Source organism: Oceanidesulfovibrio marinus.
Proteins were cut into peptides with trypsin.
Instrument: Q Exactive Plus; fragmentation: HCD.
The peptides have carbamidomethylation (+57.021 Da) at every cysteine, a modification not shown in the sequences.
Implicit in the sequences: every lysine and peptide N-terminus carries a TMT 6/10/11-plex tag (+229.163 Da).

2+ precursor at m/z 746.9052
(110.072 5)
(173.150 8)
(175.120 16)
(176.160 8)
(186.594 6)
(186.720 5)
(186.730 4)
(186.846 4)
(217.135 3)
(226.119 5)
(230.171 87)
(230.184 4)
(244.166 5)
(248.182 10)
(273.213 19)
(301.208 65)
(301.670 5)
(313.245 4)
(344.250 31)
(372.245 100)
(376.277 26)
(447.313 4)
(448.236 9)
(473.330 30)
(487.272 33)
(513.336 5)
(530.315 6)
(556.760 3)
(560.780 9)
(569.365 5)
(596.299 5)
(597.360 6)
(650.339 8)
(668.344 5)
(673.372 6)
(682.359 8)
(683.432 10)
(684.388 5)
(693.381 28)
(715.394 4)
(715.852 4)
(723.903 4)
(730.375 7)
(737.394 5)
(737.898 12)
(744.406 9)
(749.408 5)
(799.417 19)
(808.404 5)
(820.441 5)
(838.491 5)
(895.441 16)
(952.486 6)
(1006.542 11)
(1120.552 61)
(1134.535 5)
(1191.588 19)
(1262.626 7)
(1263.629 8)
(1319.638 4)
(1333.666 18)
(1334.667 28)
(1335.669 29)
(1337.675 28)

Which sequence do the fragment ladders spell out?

From precursor m/z 746.9052 and charge 2+, the neutral mass comes to 1491.796 Da.

Stepping through the y ions from the C-terminus, beginning from water plus a proton (19.018):
y1 376.277: +357.259 = K(+229.16)
y2 513.336: +137.059 = H
y3 673.372: +160.036 = C(+57.02)
y4 744.406: +71.034 = A
y6 1006.542: +262.136 = a gap (could be V + Y, in either order)
The last y ion falls 486.26 short of MH+, which corresponds to a gap (could be A + W, or C(+57.02) + P, or E + Q, after taking off the terminal +229.16, in either order)

b ladder (N-terminus first), start = proton (1.007):
b1 301.208: +300.201 = A with the terminal +229.16
b2 372.245: +71.037 = A
b3 487.272: +115.027 = D
b4 650.339: +163.067 = Y
b5 749.408: +99.069 = V
b6 820.441: +71.033 = A
Difference between MH+ less water and the last b ion: 654.35 = residues not identified by this step

We match the spectrum to AADYVACHK, calculated mass 1491.791 Da.

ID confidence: secure, 99%
Ion assignments:
110.072 → immonium H
230.171 → cleaved tag
273.213 → a1
301.208 → b1
344.250 → a2
372.245 → b2
376.277 → y1
487.272 → b3
513.336 → y2
650.339 → b4
673.372 → y3
737.898 → prec-H2O^2
744.406 → y4
749.408 → b5
820.441 → b6
1006.542 → y6